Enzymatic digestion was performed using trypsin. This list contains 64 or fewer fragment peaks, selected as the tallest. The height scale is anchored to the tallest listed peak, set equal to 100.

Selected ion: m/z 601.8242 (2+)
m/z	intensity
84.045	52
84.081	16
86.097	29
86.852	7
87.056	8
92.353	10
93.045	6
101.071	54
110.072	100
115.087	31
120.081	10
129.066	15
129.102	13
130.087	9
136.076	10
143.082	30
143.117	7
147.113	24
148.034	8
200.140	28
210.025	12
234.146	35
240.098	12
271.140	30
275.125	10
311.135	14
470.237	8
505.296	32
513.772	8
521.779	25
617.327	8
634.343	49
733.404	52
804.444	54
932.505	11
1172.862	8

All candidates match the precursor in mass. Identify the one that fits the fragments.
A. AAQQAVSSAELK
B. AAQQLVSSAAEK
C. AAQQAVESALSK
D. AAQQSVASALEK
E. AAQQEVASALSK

C; AAQQAVESALSK.

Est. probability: 99%
Peak labels: 84.05 = immonium E-H2O; 84.08 = immonium K-NH3; 86.10 = immonium L/I; 101.07 = immonium Q; 115.09 = a2; 129.10 = y1-H2O; 130.09 = y1-NH3; 143.08 = b2; 147.11 = y1; 234.15 = y2; 271.14 = b3; 470.24 = b5; 505.30 = y5; 521.78 = y10-H2O++; 634.34 = y6; 733.40 = y7; 804.44 = y8; 932.51 = y9